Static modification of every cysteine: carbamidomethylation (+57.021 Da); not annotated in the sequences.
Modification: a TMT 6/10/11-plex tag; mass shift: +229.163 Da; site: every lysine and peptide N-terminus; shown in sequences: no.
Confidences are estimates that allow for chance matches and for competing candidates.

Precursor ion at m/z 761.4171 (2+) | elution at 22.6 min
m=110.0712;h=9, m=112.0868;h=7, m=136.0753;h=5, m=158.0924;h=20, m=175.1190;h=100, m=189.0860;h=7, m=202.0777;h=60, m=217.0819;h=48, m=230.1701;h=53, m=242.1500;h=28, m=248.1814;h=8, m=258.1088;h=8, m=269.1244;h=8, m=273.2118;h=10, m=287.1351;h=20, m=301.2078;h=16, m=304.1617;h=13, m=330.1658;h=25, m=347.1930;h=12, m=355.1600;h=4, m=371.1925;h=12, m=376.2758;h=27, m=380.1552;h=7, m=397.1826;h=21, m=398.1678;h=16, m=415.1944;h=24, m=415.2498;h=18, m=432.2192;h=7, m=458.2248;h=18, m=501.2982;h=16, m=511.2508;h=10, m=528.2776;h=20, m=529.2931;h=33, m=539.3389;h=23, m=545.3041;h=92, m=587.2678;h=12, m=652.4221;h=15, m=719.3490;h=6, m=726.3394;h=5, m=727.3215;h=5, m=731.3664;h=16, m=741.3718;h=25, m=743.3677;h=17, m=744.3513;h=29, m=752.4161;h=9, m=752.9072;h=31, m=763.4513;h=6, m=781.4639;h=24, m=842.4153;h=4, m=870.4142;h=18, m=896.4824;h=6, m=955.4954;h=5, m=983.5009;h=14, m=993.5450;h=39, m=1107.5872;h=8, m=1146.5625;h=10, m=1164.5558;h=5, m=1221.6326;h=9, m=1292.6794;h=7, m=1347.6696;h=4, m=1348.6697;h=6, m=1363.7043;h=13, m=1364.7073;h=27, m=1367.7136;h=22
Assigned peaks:
imm. Y	136.0753
whole tag	230.1701
a1	273.2118
b1	301.2078
y1	376.2758
b2	415.2498
a3	501.2982
b3	529.2931
y2	539.3389
y3	652.4221
b5	741.3718
p-18(2+)	752.4161
p-17(2+)	752.9072
y4-18	763.4513
y4	781.4639
a6	842.4153
b6	870.4142
b7	983.5009
y6	993.5450
y7	1107.5872
b8	1146.5625
y8	1221.6326
Call: ANNPN(deam)EIYK
P(correct): 99%
Modifications: deamidation on N5; Monoisotopic mass: 1520.8241 Da; Precursor mass error: -2.9 ppm; Bonds covered: 7 of 8; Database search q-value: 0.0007; Observed mass: 1520.820 Da; Order not shown by the fragments: P4-N5

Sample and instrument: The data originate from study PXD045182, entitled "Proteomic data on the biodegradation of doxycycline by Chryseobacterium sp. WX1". The material is from Chryseobacterium sp. P567. Digestion of the proteins employed trypsin. Instrument: Orbitrap Exploris 480 (fragmentation by HCD).